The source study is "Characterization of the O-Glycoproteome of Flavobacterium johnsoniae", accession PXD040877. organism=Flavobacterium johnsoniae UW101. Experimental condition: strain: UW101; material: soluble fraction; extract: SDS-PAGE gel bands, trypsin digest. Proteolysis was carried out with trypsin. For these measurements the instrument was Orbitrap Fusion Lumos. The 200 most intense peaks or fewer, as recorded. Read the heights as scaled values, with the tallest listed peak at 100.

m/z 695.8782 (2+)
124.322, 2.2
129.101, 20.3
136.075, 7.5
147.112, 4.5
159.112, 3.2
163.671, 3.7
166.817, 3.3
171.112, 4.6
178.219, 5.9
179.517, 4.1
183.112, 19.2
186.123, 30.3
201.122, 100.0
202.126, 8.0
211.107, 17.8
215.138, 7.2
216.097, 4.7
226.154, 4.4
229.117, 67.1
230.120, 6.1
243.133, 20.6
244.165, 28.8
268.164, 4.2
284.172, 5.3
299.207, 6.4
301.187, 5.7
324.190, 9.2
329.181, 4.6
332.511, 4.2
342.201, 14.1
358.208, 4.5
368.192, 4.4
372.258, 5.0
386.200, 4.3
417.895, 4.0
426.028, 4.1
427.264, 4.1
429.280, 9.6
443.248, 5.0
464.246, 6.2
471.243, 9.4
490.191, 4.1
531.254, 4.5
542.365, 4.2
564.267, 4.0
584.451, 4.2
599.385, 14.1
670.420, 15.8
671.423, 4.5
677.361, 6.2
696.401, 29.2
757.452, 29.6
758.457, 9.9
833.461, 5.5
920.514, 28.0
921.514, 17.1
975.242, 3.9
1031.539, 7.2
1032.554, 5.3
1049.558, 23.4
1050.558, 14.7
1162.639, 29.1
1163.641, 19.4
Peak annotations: y1 = 147.112, y2 = 244.165, y3 = 372.258, y4 = 429.280, y5 = 542.365, y6 = 599.385, y7 = 670.420, y8 = 757.452, y9 = 920.514, y10 = 1049.558, y11 = 1162.639, b2 = 229.117, b3 = 342.201, b4 = 471.243, y1-H2O = 129.101, y2-H2O = 226.154, y10-H2O = 1031.539, b2-H2O = 211.107, b3-H2O = 324.190, a2 = 201.122, a4 = 443.248, int(GL) = 171.112, int(GK) = 186.123, int(LE-CO) = 215.138, int(SAG) = 216.097, int(LE) = 243.133, int(LGK) = 299.207, int(SAGL) = 329.181, imm. Y = 136.075, a2 isotope = 202.126, b2 isotope = 230.120, y7 isotope = 671.423, y8 isotope = 758.457, y9 isotope = 921.514, y10 isotope = 1050.558, y11 isotope = 1163.641
Leading candidate: (+42.01)-SVLEYSAGLGKPK
How sure: 0.85
Modifications: acetylation on the N-terminus
Formula: C63H103N15O20
Calculated monoisotopic mass: 1389.7504 Da
Mass error: -6.1 ppm
Backbone bonds with an ion: 11 of 12
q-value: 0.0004
Source protein: Biopolymer transporter ExbD (Fjoh_0491, A5FMP2)
Protein positions: 122-134
Organism: Flavobacterium johnsoniae
Neutral mass: 1389.742 Da
Order not shown by the fragments: S1-V2